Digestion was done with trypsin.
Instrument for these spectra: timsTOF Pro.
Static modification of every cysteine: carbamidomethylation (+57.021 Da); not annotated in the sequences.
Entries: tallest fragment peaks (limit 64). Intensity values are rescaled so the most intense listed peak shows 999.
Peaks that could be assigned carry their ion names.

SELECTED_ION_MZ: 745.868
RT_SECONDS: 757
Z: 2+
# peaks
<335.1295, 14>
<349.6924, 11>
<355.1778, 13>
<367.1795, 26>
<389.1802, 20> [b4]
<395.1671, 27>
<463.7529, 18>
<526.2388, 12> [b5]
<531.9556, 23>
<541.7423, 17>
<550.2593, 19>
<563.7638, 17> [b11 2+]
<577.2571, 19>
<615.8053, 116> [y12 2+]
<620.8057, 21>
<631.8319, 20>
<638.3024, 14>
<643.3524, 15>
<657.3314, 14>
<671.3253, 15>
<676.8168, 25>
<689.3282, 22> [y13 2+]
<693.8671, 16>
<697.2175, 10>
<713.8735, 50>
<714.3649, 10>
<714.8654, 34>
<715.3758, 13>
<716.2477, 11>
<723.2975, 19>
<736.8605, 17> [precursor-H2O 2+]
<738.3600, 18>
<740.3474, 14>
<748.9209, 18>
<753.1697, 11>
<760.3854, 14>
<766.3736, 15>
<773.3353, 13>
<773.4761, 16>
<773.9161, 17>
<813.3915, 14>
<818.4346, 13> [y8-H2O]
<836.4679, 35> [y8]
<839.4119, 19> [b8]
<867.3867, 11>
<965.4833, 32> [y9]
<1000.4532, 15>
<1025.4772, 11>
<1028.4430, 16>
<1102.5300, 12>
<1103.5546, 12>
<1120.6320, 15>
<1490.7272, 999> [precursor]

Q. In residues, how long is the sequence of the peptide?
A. Its length is 14 residues.

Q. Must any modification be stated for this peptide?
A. Yes, it has oxidation on M2.

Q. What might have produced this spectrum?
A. LM(ox)AGHELATEGFAK (very strong, 99%)

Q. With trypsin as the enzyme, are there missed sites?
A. None.

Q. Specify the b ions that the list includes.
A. b4, b5, b8 and b11.

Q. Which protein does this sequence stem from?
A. Adenylosuccinate lyase (Amuc_1941, B2UNN8), residues 260 to 273.